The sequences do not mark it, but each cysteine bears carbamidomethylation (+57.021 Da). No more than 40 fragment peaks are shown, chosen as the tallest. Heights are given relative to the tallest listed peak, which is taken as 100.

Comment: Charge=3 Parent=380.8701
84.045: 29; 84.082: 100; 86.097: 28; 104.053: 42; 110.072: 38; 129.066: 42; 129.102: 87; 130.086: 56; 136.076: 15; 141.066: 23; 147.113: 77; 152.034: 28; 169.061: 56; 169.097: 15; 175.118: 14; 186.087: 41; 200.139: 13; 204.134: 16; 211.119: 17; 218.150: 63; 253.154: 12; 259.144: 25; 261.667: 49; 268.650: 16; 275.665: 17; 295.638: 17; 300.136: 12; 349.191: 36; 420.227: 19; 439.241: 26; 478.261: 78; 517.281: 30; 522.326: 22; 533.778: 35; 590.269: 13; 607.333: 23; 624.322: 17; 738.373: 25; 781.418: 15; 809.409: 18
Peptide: GQARPNPAMAK
Certainty: 99%
Next best: -
Modifications: none
Molecular formula: C47H81N17O14S
Calculated monoisotopic mass: 1139.5870 Da
Precursor error: +1.3 ppm
Matched intensity: 66%
Bond coverage: 6 of 10
Protein match: Nicotinamidase (MXAN_7189, Q1CWC1)
Taxon: Myxococcus xanthus
Observed mass: 1139.588 Da
Order not shown by the fragments: G1-Q2, A3-N6
Interpreted peaks:
84.045  Q-NH3 immonium
84.082  K-NH3 immonium
104.053  M immonium
129.102  y1-H2O
130.086  y1-NH3
147.113  y1
169.061  b2-NH3
169.097  int. PA
186.087  b2
200.139  y2-H2O
218.150  y2
259.144  y5(2+)
300.136  int. PAM
349.191  y3
420.227  y4
439.241  int. ARPN
478.261  y9(2+)
517.281  y5
533.778  y10-NH3(2+)
624.322  b6

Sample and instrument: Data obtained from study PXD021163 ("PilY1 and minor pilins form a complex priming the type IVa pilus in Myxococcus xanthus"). The origin of the sample is Myxococcus xanthus DK 1622. Experimental condition: strain: DK1622 derivative. Digestion enzyme: trypsin. The measurements were made on Q Exactive.